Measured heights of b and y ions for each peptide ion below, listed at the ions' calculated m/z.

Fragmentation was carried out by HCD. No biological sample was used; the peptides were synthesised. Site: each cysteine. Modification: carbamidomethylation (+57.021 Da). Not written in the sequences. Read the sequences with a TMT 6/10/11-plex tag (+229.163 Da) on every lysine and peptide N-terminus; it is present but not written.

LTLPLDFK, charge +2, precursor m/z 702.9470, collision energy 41
343.254,61 "b1";
376.276,31 "y1";
444.302,100 "b2";
523.344,93 "y2";
557.386,51 "b3";
638.371,25 "y3";
654.439,2 "b4";
751.455,7 "y4";
767.523,3 "b5";
848.508,77 "y5";
882.550,26 "b6";
961.592,12 "y6";
1029.618,2 "b7";
1062.640,12 "y7"

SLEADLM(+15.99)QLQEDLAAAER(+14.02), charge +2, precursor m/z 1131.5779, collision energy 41
189.135,54 "y1";
317.202,54 "b1";
318.177,4 "y2";
389.214,5 "y3";
430.286,28 "b2";
460.251,8 "y4";
559.329,50 "b3";
630.366,18 "b4";
644.373,56 "y6";
745.393,100 "b5";
759.400,11 "y7";
858.477,27 "b6";
888.442,4 "y8";
1005.512,4 "b7";
1016.501,6 "y9";
1129.585,6 "y10";
1133.571,3 "b8";
1257.643,6 "y11"

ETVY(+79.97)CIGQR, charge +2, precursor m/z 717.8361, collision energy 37
175.119,100 "y1";
303.178,22 "y2";
359.213,85 "b1";
360.199,54 "y3";
460.260,43 "b2";
473.283,14 "y4";
559.329,56 "b3";
633.314,13 "y5";
802.359,41 "b4";
876.343,13 "y6";
962.389,38 "b5";
975.412,10 "y7";
1075.473,11 "b6";
1076.459,38 "y8";
1132.495,11 "b7";
1260.553,21 "b8"

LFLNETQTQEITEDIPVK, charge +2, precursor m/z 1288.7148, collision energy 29
343.254,11 "b1";
376.276,28 "y1";
475.344,1 "y2";
490.323,11 "b2";
572.397,100 "y3";
603.407,13 "b3";
685.481,44 "y4";
717.450,6 "b4";
800.508,10 "y5";
846.492,17 "b5";
929.551,7 "y6";
947.540,11 "b6";
1030.598,18 "y7";
1075.599,15 "b7";
1143.682,9 "y8";
1176.646,10 "b8";
1272.725,8 "y9";
1304.705,9 "b9";
1400.783,6 "y10";
1433.747,16 "b10";
1501.831,8 "y11";
1546.831,15 "b11";
1629.890,4 "y12";
1647.879,4 "b12";
1730.937,7 "y13";
1776.922,4 "b13";
1859.980,3 "y14";
1891.949,23 "b14";
1974.023,3 "y15"